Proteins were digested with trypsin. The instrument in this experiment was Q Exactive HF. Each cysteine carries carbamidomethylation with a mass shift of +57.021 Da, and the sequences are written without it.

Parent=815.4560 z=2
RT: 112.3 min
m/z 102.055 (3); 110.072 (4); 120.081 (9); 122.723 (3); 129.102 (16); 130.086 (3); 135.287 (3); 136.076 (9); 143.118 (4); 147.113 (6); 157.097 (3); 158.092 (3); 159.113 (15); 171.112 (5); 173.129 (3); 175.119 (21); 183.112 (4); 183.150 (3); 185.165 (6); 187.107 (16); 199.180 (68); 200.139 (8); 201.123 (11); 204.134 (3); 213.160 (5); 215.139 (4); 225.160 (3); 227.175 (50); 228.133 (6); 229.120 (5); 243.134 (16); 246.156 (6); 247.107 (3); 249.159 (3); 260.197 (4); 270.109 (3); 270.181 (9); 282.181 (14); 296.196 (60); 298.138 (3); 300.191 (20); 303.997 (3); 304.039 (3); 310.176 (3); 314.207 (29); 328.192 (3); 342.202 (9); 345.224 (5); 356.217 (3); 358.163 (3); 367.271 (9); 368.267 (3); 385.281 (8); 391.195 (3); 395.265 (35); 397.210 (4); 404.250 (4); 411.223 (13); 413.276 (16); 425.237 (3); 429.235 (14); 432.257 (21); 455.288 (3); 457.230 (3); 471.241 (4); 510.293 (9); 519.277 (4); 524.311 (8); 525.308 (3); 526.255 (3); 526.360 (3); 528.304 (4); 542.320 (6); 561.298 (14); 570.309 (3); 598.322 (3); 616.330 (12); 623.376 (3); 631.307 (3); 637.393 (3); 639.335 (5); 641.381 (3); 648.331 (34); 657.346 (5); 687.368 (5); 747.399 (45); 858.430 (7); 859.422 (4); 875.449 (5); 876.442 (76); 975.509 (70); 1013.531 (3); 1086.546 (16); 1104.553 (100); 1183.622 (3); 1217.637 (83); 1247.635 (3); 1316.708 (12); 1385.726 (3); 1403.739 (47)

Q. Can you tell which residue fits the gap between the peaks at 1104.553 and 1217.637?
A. That is a gap of 113.084, so it matches leucine or isoleucine (L/I) (residue mass 113.084).

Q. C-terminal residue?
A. Residue: arginine (R).

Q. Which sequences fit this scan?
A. LISVIEVEVSESVAR
Est. probability: 99%
Other candidates: none in contention

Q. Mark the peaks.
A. y10 1104.553 | y11 1217.637 | y8 876.442 | y9 975.509 | a2 199.180 | b3-H2O 296.196 | b2 227.175 | y13 1403.739 | y7 747.399 | b4-H2O 395.265 | y6 648.331 | b3 314.207 | y4 432.257 | y1 175.119 | ISV internal 300.191 | IE internal 243.134 | b4 413.276 | SV internal 187.107 | y10-H2O 1086.546 | SV-CO internal 159.113 | SVIE internal 429.235 | ISV-H2O internal 282.181 | y5 561.298 | y12 1316.708 | IS internal 201.123 | VIE internal 342.202 | a4 385.281 | y8-H2O 858.430 | y2 246.156 | VI-CO internal 185.165 | VA internal 171.112 | VI internal 213.160 | EV internal 229.120 | y3 345.224 | IE-CO internal 215.139 | VA-CO internal 143.118 | IS-H2O internal 183.112 | y8-NH3 859.422 | IEVE internal 471.241 | y13-H2O 1385.726 | IS-CO internal 173.129 | b5 526.360 | EVE internal 358.163 | b6-H2O 637.393 | y6-NH3 631.307 | y1-NH3 158.092 | EVEV internal 457.230 | E immonium 102.055

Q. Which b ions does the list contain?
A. b2, b3, b4 and b5.

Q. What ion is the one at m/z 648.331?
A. The m/z 648.331 peak is y6, meaning the last 6 residues (SESVAR), charge 1+.

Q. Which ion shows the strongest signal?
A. That's y10 at m/z 1104.553, in other words the last 10 residues (EVEVSESVAR), charge 1+.